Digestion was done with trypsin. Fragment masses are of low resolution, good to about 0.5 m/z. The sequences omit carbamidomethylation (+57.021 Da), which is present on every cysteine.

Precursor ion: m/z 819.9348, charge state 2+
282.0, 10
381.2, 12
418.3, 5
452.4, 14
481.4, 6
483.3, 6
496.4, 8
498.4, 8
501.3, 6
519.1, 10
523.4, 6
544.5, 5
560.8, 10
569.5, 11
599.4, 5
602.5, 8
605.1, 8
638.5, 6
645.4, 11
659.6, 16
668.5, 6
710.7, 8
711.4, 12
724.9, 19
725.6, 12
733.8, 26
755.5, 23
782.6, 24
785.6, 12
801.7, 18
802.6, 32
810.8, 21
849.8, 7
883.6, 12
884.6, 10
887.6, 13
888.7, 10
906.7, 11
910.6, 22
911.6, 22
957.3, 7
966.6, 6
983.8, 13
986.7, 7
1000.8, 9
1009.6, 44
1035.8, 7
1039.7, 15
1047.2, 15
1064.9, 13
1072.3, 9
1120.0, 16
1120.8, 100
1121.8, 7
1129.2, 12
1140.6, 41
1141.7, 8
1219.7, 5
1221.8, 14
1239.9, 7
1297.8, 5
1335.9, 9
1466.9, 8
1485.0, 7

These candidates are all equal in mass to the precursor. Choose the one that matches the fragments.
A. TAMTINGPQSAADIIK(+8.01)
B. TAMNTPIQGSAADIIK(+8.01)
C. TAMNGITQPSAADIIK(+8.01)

The answer is TAMNTPIQGSAADIIK(+8.01), option B.

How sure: 99%
Annotated peaks:
b4: 418.3
y4: 496.4
b5-H2O: 501.3
b6-NH3: 599.4
y12-H2O²⁺: 602.5
y6: 638.5
y13-H2O²⁺: 659.6
y13²⁺: 668.5
b7-H2O: 711.4
y8: 782.6
y9: 910.6
y11: 1120.8
y11 13C: 1121.8
y12: 1221.8
y13: 1335.9
b15: 1485.0